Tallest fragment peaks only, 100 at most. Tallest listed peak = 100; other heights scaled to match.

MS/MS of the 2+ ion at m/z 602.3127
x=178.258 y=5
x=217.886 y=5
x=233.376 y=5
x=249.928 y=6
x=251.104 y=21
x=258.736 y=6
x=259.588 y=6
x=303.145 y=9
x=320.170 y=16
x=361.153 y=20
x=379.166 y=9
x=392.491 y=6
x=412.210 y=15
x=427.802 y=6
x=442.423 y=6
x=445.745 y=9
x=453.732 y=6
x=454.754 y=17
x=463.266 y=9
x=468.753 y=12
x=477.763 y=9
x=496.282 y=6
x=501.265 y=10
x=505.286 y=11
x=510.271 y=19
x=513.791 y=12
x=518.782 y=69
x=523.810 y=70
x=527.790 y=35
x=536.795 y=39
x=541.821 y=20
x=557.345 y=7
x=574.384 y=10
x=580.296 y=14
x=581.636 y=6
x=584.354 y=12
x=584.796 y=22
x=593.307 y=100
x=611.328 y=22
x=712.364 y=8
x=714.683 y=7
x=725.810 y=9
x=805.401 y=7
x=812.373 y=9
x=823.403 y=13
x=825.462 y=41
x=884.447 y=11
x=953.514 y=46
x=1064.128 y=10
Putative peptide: YRYKTIQTM (99%)
Modifications: none | Elemental formula: C54H86N14O15S | Precursor error: -0.8 ppm | Bonds covered: 6 of 8 | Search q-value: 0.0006 | Protein match: Signal transducer and activator of transcription 4 (STAT4, Q14765) | Neutral mass: 1202.611 Da
Labelled peaks: 593.307 [y5], 518.782 [b8-H2O(2+)], 953.514 [b7], 825.462 [b6], 527.790 [b8(2+)], 611.328 [b4], 251.104 [y2], 361.153 [y3-H2O], 320.170 [b2], 468.753 [b7-NH3(2+)], 884.447 [y7], 379.166 [y3], 303.145 [b2-NH3], 712.364 [b5]

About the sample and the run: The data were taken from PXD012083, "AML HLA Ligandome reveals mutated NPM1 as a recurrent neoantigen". Biological source: Homo sapiens. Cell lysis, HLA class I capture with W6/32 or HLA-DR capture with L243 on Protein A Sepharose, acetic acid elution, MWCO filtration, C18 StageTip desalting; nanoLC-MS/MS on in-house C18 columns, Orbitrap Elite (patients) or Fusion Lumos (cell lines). Experimental condition: material: peripheral blood mononuclear cells; clinical group: acute myeloid leukemia; extract: HLA-bound peptides (immunoprecipitation). Was there a digestion step? No, the peptides were measured without protease treatment. The technique used to fragment the peptides was CID.